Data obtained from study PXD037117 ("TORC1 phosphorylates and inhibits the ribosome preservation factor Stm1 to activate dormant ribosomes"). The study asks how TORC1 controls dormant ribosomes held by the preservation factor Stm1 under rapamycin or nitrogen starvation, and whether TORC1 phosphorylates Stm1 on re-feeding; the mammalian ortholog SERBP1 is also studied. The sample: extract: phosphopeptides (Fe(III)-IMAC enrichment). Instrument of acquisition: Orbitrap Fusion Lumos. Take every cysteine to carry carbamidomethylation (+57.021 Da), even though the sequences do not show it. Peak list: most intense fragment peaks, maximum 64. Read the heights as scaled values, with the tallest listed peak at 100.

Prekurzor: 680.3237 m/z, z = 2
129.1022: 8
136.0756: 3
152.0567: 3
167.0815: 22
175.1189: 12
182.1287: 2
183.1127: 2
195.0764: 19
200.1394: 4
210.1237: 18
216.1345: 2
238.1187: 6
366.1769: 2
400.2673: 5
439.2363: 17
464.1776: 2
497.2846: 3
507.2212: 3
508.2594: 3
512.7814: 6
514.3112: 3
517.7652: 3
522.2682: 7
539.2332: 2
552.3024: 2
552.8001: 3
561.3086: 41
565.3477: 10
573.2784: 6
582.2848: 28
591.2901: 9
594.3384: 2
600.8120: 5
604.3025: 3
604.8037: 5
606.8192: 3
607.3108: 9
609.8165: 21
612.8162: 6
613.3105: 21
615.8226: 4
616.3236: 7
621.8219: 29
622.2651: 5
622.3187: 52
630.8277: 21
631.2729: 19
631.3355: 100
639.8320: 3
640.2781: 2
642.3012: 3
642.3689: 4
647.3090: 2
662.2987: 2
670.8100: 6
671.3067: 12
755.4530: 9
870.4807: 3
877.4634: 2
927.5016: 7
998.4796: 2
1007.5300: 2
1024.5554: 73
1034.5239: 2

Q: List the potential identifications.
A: AS[Phospho]PPGDLQNPKR
Certainty: 0.99
Alternatives: nothing close

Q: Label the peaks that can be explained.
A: parent-H3PO4++ 631.3355; y(9) 1024.5554; y(10)++ 561.3086; y(1) 175.1189; y(6) 755.4530; y(8) 927.5016; y(9)++ 512.7814; b(3)-H3PO4 238.1187; y(3) 400.2673; y(5) 642.3689; y(4) 514.3112; y(4)-NH3 497.2846; b(6)-H3PO4 507.2212; y(7) 870.4807; y(10)-NH3++ 552.8001; y(9)-NH3 1007.5300; y(10)-H2O++ 552.3024

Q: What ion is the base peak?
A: The peak at m/z 631.3355 belongs to parent-H3PO4++, i.e. the whole peptide after loss of phosphoric acid.

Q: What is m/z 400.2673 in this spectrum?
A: mz=400.2673; ion=y(3); description=the last 3 residues (PKR), charge 1+

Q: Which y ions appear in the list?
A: y1, y3, y4, y5, y6, y7, y8, y9 and y10.

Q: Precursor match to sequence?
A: A theoretical m/z of 680.3245 puts the error at -1.1 ppm.